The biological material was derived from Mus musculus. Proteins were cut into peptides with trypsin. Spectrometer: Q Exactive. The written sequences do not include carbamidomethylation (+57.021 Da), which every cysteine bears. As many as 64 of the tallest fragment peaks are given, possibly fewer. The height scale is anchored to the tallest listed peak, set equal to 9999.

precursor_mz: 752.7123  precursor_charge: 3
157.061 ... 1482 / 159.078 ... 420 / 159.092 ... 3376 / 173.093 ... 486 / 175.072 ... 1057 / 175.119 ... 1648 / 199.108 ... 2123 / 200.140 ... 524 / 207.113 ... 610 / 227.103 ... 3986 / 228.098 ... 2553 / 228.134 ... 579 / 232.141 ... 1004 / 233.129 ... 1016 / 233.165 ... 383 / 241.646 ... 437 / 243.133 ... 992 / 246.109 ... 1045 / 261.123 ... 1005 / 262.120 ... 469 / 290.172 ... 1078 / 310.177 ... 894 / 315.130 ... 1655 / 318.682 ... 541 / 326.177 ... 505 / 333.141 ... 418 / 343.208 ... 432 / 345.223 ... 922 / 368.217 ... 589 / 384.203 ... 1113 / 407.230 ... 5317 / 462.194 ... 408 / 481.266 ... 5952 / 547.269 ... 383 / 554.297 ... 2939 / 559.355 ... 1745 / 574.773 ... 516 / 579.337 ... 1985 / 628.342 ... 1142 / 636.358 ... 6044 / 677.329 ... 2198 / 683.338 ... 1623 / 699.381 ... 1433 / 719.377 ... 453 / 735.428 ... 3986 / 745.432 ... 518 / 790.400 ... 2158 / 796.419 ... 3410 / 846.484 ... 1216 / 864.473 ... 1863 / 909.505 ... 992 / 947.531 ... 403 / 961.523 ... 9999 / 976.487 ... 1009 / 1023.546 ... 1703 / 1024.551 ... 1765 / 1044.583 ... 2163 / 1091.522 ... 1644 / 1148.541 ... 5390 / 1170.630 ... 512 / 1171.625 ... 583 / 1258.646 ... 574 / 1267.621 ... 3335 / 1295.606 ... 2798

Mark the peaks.
961.523 -> y9, 636.358 -> y6, 481.266 -> y9(2+), 1148.541 -> b9, 227.103 -> int. PE, 735.428 -> y7, 159.092 -> imm W, 1267.621 -> a10, 1295.606 -> b10, 677.329 -> b5, 199.108 -> int. PE-CO, 579.337 -> y5, 864.473 -> y8, 175.119 -> y1, 1091.522 -> b8, 290.172 -> y5(2+), 233.129 -> y4-NH3(2+), 976.487 -> b7, 232.141 -> y2, 243.133 -> int. LE, 345.223 -> y3, 368.217 -> y7(2+), 318.682 -> y6(2+), 574.773 -> b9(2+), 241.646 -> y4(2+)

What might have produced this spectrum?
YDRLEIWDGFPEVGPHIGR
Chance of being right: 0.99

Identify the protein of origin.
Neuropilin-1 (Nrp1, P97333), residues 208 to 226.